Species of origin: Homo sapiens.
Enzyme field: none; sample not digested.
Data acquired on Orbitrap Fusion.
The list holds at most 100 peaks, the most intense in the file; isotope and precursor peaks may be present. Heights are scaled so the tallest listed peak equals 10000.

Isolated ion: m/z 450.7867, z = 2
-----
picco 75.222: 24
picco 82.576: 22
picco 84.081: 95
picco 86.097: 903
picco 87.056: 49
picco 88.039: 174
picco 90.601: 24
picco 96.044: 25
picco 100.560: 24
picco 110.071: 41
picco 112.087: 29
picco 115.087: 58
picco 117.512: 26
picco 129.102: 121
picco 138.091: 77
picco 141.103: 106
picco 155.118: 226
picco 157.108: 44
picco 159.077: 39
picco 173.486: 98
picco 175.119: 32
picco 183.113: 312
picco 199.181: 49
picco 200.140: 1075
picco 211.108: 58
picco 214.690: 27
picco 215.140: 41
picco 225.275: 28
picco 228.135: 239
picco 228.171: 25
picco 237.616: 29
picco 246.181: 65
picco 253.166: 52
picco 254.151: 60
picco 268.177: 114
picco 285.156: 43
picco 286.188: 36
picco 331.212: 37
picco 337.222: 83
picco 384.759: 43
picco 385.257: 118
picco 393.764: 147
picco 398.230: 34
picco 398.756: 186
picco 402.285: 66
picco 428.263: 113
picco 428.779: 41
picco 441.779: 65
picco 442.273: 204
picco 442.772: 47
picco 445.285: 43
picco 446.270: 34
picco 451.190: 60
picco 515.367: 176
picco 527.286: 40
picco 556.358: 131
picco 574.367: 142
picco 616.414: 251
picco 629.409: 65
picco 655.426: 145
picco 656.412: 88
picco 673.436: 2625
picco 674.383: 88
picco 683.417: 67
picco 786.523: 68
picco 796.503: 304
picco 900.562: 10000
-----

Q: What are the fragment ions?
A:
246.181	y2 +KV
402.285	y3 +R
515.367	y4 +I
616.414	y5 +T
673.436	y6 +G
337.222	y6^2
786.523	y7 +L
393.764	y7^2
228.135	b2 +NL
285.156	b3 +G
228.171	y2-H2O
385.257	y3-NH3
655.426	y6-H2O
656.412	y6-NH3
384.759	y7-H2O^2
211.108	b2-NH3
87.056	a1
200.140	a2
441.779	precursor-H2O^2
442.273	precursor-NH3^2
900.562	precursor
428.263	int. GTIR
84.081	imm K-NH3
86.097	imm L/I
112.087	imm R-NH3
442.772	precursor-NH3^2 iso1

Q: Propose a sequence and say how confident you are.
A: NLGTIRKV (0.99)

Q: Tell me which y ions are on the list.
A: y2, y3, y4, y5, y6 and y7.